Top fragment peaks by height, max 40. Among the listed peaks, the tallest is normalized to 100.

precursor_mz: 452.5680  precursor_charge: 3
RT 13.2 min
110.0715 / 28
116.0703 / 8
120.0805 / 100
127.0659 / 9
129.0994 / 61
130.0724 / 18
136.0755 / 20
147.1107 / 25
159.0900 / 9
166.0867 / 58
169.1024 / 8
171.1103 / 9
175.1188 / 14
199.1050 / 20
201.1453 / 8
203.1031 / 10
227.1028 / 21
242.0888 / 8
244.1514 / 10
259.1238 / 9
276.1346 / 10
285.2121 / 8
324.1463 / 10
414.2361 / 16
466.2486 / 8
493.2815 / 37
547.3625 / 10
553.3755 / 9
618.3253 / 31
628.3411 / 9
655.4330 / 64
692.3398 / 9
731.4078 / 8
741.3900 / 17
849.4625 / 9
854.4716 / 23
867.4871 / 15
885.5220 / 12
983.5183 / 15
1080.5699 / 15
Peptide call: FQPELSQHLEK 0.95
Monoisotopic mass: 1354.6881 Da; Explained intensity: 31%; Bonds covered: 5 of 10; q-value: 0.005
Annotation: 120.0805 = imm(F), 110.0715 = imm(H), 147.1107 = y1, 854.4716 = y7, 741.3900 = y6, 983.5183 = y8, 1080.5699 = y9, 276.1346 = b2, 692.3398 = int(PELSQH)

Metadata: The proteins were cleaved with trypsin.